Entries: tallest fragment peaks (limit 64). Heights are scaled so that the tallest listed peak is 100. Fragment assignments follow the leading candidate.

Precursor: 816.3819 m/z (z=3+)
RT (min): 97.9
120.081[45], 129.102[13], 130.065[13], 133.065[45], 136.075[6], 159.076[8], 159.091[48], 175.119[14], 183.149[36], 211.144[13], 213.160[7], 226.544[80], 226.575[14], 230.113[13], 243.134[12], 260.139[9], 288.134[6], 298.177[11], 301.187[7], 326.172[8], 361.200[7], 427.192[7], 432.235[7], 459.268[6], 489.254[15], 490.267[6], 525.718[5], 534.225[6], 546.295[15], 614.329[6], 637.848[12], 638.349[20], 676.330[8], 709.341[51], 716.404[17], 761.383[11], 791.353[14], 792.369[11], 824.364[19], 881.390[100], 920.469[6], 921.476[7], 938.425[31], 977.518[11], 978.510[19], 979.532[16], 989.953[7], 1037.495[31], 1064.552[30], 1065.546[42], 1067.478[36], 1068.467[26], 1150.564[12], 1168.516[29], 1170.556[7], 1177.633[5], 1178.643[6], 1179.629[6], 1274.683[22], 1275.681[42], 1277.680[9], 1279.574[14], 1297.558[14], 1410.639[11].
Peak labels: 175.119 -> y(1), 361.200 -> y(2), 432.235 -> y(3), 489.254 -> y(4), 709.341 -> y(6), 824.364 -> y(7), 881.390 -> y(8), 1067.478 -> y(9), 1168.516 -> y(10), 1297.558 -> y(11), 1410.639 -> y(12), 676.330 -> b(6), 791.353 -> b(7), 938.425 -> b(8), 1037.495 -> b(9), 525.718 -> y(9)-NH3(2+), 213.160 -> VL internal, 243.134 -> LE internal, 260.139 -> TW-CO internal, 288.134 -> TW internal, 120.081 -> Imm-F, 136.075 -> Imm-Y, 159.091 -> Imm-W
Peptide call: FEKGDVDFVLETWGDGYGAWR
How sure: 99%
PTMs: none; Monoisotopic mass: 2446.1230 Da; Explained intensity: 44%; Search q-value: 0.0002; Measured neutral mass: 2446.124 Da; Order taken from the database: F1-V6, G16-Y17

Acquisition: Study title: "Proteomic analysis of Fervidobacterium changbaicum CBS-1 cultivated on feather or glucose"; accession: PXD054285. The sample was sourced from Fervidobacterium changbaicum. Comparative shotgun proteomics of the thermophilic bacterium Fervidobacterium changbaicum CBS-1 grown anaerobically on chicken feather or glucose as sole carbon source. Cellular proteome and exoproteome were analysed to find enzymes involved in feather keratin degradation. Sample details: strain: CBS-1; genome: CP026721. Cleavage enzyme: trypsin. Analysis was carried out on Orbitrap Exploris 480.